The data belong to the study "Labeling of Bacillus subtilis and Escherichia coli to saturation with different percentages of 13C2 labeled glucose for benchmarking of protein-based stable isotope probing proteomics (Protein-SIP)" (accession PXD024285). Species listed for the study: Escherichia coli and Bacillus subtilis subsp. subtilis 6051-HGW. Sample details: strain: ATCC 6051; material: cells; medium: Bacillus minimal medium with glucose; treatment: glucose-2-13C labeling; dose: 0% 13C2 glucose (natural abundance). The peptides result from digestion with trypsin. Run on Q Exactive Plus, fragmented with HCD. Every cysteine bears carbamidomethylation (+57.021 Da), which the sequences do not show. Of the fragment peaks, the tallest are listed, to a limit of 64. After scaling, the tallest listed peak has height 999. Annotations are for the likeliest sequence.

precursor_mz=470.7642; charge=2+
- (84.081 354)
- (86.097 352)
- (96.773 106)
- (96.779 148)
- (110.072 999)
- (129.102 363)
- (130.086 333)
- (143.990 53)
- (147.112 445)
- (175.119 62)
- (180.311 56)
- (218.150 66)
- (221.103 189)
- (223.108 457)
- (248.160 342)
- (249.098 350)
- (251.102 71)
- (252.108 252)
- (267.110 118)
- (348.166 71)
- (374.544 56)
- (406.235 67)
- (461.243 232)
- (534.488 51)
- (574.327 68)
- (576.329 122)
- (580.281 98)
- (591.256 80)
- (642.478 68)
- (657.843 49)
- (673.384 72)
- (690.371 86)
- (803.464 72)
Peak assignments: 84.081: immonium K-17; 86.097: immonium L/I; 110.072: immonium H; 129.102: y1-18; 130.086: y1-17; 147.112: y1; 248.160: y2; 252.108: b2; 348.166: b3-17; 576.329: y5; 580.281: b5; 803.464: y7
Proposed peptide: HNINTITK
How sure: 0.99
Mods: none | Molecular formula: C40H69N13O13 | Calculated mass: 939.5138 Da | Error: +0.1 ppm | Share of listed intensity explained: 60% | Cleavages seen: 6 of 7 | Organism: Bacillus subtilis | Measured neutral mass: 939.514 Da